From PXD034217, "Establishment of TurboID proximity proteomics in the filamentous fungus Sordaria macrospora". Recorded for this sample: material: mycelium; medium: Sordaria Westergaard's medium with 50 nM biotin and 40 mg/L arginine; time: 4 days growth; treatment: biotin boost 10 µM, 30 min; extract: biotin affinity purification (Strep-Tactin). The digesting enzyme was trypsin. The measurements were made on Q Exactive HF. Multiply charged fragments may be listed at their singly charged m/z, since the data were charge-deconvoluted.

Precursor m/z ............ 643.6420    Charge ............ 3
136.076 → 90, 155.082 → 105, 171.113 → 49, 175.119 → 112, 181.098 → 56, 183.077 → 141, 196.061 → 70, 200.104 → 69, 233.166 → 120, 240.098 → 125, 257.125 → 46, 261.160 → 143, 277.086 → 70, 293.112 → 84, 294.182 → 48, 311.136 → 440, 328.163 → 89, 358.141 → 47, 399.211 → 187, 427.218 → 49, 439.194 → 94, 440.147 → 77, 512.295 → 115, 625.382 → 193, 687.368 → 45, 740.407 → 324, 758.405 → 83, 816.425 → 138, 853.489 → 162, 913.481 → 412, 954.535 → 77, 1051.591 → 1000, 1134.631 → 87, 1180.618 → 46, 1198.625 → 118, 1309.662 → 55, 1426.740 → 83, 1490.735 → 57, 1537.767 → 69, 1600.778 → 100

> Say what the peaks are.
y1 175.12
y3 399.21
y4 512.30
y5 625.38
y6 740.41
y7 853.49
y8 954.54
y9 1051.59
y10 1198.63
y12 1490.74
b2 183.08
b3 311.14
b4 439.19
y10-CH4SO 1134.63
y10-H2O 1180.62
y11-H2O 1309.66
y12-CH4SO 1426.74
y13-H2O 1600.78
a2 155.08
internal AQ 200.10
internal QQ 257.13
internal EM[+15.9949] 277.09
internal YE 293.11
internal AQQ 328.16
internal PTID 427.22
internal YEM[+15.9949] 440.15
imm Y 136.08

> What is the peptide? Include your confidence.
[-17.0265]-QAQQYEM[+15.9949]PTIDLLSHR 0.99

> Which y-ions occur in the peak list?
y1, y3, y4, y5, y6, y7, y8, y9, y10 and y12.

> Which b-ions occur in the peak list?
b2, b3 and b4.

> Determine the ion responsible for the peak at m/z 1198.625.
The signal at m/z 1198.625 is annotated y10: the last 10 residues (MPTIDLLSHR), charge 1+.